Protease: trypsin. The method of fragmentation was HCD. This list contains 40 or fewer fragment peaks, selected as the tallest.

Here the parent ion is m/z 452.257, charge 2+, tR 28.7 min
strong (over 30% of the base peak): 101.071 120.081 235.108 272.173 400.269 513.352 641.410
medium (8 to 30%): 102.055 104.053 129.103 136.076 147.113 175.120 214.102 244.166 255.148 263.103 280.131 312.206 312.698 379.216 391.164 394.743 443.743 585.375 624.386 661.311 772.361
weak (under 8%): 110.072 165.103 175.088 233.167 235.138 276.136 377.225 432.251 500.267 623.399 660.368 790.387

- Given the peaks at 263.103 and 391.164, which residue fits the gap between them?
  The gap amounts to 128.061; the matching residue is glutamine (Q) at residue mass 128.059.

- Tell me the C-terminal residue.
  R, arginine.

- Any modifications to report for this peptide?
  No reportable modification.

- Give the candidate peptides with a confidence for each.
    DFQIKPR - 99%

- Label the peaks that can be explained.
  m/z 101.071: Q immonium
m/z 120.081: F immonium
m/z 175.120: y1
m/z 235.108: a2
m/z 255.148: y2-NH3
m/z 263.103: b2
m/z 272.173: y2
m/z 276.136: FQ internal
m/z 312.698: y5-NH3++
m/z 391.164: b3
m/z 394.743: y6++
m/z 400.269: y3
m/z 443.743: precursor-NH3++
m/z 513.352: y4
m/z 624.386: y5-NH3
m/z 641.410: y5

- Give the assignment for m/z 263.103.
  The signal at m/z 263.103 corresponds to b2, namely the first 2 residues (DF), charge 1+.

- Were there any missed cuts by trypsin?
  It has none.